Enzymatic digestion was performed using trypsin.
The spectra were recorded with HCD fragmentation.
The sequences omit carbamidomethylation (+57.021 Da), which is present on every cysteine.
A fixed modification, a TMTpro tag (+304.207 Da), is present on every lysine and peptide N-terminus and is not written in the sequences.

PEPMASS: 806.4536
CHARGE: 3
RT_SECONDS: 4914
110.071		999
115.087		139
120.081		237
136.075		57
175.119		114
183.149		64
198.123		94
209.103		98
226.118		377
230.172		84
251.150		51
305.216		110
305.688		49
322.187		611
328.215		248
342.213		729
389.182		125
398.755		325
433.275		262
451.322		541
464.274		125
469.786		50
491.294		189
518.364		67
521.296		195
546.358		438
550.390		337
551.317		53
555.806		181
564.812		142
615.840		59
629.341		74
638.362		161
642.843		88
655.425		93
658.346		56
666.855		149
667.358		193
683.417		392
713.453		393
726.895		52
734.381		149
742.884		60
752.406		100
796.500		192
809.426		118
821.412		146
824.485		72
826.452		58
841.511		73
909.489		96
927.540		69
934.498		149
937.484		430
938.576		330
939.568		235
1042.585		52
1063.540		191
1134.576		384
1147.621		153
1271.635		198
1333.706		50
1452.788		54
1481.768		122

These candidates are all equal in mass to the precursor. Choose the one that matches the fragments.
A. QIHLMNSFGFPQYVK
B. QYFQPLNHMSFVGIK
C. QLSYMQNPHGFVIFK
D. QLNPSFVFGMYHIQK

Best fit: A
b and y ions matched: 16 for A, 3 for B, 3 for C and 3 for D.

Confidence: probable
Peak annotations:
- immonium H, 110.071
- immonium F, 120.081
- immonium Y, 136.075
- int(PQ-CO), 198.123
- int(PQ), 226.118
- int(IH), 251.150
- tag ion, 305.216
- b3²⁺, 342.213
- int(PQY), 389.182
- b4²⁺, 398.755
- b1, 433.275
- y1, 451.322
- b5²⁺, 464.274
- y5²⁺, 469.786
- a2, 518.364
- b6²⁺, 521.296
- b2, 546.358
- y2, 550.390
- b7-H2O²⁺, 555.806
- b7²⁺, 564.812
- b8-H2O²⁺, 629.341
- a3, 655.425
- b9-NH3²⁺, 658.346
- b9²⁺, 666.855
- b9²⁺ M+1, 667.358
- b3, 683.417
- y3, 713.453
- b4, 796.500
- y4-NH3, 824.485
- y4, 841.511
- b5, 927.540